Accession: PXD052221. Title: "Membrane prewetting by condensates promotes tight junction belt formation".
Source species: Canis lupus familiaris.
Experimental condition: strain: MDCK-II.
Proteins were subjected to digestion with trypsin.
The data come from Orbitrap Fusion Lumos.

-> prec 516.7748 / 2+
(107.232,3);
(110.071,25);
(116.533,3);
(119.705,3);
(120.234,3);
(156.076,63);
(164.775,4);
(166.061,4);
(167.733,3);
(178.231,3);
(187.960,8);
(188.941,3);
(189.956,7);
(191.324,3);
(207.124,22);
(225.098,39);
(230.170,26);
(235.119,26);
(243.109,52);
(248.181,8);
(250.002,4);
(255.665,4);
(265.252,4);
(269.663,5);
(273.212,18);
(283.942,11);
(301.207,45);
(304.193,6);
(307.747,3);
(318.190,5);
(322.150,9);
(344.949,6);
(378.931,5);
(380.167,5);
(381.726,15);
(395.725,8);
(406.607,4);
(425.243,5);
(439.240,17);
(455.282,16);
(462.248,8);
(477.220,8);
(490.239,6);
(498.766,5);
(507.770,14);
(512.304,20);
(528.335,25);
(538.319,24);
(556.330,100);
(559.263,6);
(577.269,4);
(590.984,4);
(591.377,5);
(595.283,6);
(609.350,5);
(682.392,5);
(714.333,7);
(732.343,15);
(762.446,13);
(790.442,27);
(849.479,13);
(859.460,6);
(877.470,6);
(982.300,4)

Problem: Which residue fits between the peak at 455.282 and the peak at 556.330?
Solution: A difference of 101.048 is observed; it matches threonine (T), residue mass 101.048.

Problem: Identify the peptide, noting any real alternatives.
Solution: {"(+229.16)-APGTPHSH": "99%"}

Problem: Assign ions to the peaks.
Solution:
- 556.330: b4
- 156.076: y1
- 243.109: y2
- 301.207: b1
- 225.098: y2-H2O
- 790.442: b6
- 235.119: int(PH)
- 230.170: whole tag
- 528.335: a4
- 110.071: immonium H
- 538.319: b4-H2O
- 207.124: int(PH-CO)
- 273.212: a1
- 439.240: b7++
- 455.282: b3
- 732.343: y7
- 507.770: precursor-H2O++
- 849.479: a7
- 762.446: a6
- 322.150: int(PHS)
- 477.220: y4
- 395.725: b6++
- 714.333: y7-H2O
- 877.470: b7
- 859.460: b7-H2O
- 490.239: int(PGTPH)
- 380.167: y3
- 577.269: int(PGTPHS)

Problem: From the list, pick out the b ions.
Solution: b1, b3, b4, b6 and b7.

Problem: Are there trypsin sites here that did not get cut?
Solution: Missed sites: 0.